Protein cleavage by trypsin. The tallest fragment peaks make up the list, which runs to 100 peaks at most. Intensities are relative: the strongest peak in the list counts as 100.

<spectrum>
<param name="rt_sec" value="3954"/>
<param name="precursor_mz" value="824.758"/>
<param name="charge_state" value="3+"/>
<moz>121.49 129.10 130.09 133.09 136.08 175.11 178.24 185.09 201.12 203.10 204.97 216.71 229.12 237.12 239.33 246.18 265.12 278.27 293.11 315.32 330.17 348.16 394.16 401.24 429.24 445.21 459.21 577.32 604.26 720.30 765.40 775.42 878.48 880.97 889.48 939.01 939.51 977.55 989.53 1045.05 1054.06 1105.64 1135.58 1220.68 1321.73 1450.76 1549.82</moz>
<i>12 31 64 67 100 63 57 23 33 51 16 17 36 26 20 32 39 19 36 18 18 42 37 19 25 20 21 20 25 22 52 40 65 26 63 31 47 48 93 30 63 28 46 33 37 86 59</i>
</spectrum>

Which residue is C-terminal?
K (lysine).

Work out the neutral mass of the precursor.
It comes to 2471.252 Da, via (m/z − 1.00728) × 3.

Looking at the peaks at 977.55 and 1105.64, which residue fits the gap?
Delta = 128.09; match: lysine (K) (residue mass 128.09).

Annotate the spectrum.
y2 (246.18); y5 (577.32); y7 (765.40); y8 (878.48); y9 (977.55); y10 (1105.64); y11 (1220.68); y12 (1321.73); y13 (1450.76); y14 (1549.82); y14^2 (775.42); y16^2 (889.48); y17^2 (939.01); y18^2 (989.53); y19^2 (1054.06); y20^2 (1135.58); b2 (203.10); y1-H2O (129.10); y1-NH3 (130.09); y16-NH3^2 (880.97); y19-H2O^2 (1045.05); b2-H2O (185.09); b3-H2O (348.16); a2 (175.11); int(TV) (201.12); int(VE) (229.12); int(TY-CO) (237.12); int(TY) (265.12); int(YE) (293.11); int(ETV) (330.17); int(TYE) (394.16); int(VLST) (401.24); int(TVEV) (429.24); int(ETVE) (459.21); imm. Y (136.08); y17^2 13C (939.51)

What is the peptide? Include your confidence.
{"TTYETVEVVETDKVLSTTTEVK": "99%"}

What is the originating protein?
Zinc metalloprotease ZmpB (zmpB, Q8DQN5), residues 406 to 427.